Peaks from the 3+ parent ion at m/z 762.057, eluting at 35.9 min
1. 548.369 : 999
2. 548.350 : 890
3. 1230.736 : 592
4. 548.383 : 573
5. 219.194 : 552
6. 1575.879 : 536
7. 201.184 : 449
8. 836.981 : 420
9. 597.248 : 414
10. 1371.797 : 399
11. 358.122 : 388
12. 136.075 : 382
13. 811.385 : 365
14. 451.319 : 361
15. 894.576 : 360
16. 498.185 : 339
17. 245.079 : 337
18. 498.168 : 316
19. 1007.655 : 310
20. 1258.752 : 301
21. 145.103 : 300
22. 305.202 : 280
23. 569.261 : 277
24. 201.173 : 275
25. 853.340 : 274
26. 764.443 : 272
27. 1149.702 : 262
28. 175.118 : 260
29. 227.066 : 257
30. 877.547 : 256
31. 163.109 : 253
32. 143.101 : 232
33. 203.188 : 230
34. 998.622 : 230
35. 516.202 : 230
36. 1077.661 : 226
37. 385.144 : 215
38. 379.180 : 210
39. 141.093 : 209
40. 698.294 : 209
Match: (ac)-AEDGTVTLYNTTVITDPK(itraq8)
Match confidence: 90%
Modified residues: acetylation on the N-terminus and an iTRAQ 8-plex tag on K18
Elemental formula: C93[13C]7H162N23[15N]O36
Calculated monoisotopic mass: 2283.1789 Da
Backbone bonds with an ion: 6 of 17
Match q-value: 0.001
Precursor neutral mass: 2283.149 Da
Residues whose order the peaks leave open: A1-D3, G4-T5, V6-T11, T12-I14, T15-D16
Peak annotations:
451.319  y(1) +K(itraq8)
548.369  y(2) +P
764.443  y(4) +TD
1077.661  y(7) +TVI
358.122  b(3) +(ac)-AED
516.202  b(5) +GT
498.185  b(5)-H2O
597.248  b(6)-H2O
698.294  b(7)-H2O
811.385  b(8)-H2O
136.075  immonium Y

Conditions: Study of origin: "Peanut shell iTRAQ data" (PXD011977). The sample was obtained from Arachis hypogaea. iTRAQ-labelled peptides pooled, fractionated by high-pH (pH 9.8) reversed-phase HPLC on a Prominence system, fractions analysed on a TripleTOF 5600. The sample: run type: fraction series; material: shell; extract: high-pH reversed-phase peptide fraction; itraq channels: mixed treatment conditions. The digest was prepared with trypsin. Acquisition instrument: TripleTOF 5600.